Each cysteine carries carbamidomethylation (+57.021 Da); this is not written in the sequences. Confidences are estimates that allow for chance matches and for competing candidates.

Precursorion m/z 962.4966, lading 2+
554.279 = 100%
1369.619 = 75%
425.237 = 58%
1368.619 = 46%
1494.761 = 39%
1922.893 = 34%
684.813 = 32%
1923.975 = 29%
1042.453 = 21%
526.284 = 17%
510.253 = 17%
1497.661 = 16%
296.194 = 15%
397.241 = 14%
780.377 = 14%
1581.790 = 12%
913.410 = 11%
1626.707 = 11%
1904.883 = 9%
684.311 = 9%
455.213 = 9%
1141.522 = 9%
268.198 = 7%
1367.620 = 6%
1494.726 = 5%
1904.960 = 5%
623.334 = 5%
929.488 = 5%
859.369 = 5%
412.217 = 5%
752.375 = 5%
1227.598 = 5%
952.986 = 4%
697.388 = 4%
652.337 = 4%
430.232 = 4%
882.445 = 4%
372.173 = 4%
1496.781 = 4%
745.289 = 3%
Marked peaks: b(5)-H2O (412.22), b(5) (430.23), b(8) (697.39), y(17)-H2O++ (882.45), y(11) (1227.60), y(14) (1494.76), y(15) (1581.79), parent (1923.98)
Match: AASLSPGLYTCTASNILGK, 0.60; or something else, 0.40
Measured neutral mass: 1922.979 Da

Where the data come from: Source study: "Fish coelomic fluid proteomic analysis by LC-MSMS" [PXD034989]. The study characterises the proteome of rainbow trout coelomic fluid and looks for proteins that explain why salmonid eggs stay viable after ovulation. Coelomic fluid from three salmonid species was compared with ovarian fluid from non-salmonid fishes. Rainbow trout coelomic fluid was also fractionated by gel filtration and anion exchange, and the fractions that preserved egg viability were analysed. Peptides were generated by digestion with trypsin. Instrument: timsTOF Pro.